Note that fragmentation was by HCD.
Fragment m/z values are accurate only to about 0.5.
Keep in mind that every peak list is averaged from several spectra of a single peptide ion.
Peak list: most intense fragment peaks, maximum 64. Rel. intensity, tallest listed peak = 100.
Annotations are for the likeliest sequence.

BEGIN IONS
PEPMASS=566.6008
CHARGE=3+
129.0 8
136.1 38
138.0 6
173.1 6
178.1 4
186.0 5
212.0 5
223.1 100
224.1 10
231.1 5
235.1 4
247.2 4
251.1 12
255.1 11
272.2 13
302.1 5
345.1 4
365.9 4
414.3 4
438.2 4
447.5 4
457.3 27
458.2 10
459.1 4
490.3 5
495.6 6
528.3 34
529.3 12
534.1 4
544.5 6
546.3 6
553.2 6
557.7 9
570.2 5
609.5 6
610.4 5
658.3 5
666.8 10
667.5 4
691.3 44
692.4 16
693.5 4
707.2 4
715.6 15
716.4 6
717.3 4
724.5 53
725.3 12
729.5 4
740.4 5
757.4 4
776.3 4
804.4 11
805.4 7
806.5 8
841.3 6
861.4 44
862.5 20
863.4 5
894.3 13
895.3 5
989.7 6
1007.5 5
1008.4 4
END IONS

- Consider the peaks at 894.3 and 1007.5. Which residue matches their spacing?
  The interval measures 113.2 and matches leucine or isoleucine (L/I), residue mass 113.1.

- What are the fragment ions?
  y2 +PR = 272.2, y4 +GQ = 457.3, y5 +A = 528.3, y6 +Y = 691.3, y7 +I = 804.4, y8 +G = 861.4, y9 +K = 989.7, y11++ +NN = 609.5, y12++ +D = 666.8, y13++ +D = 724.5, b2 +SY = 251.1, b8 = 894.3, b9 +I = 1007.5, y2-NH3 = 255.1, a2 = 223.1, imm(Y) = 136.1, y4 isotope = 458.2, y5 isotope = 529.3, y6 isotope = 692.4, y7 isotope = 805.4, y8 isotope = 862.5, b8 isotope = 895.3

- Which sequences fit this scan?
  {"SYDDNNKGIYAGQPR": "firm, 99%"}

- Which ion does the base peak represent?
  The signal at m/z 223.1 corresponds to a2, namely the first 2 residues (SY), charge 1+, minus CO.

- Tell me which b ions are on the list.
  b2, b8 and b9.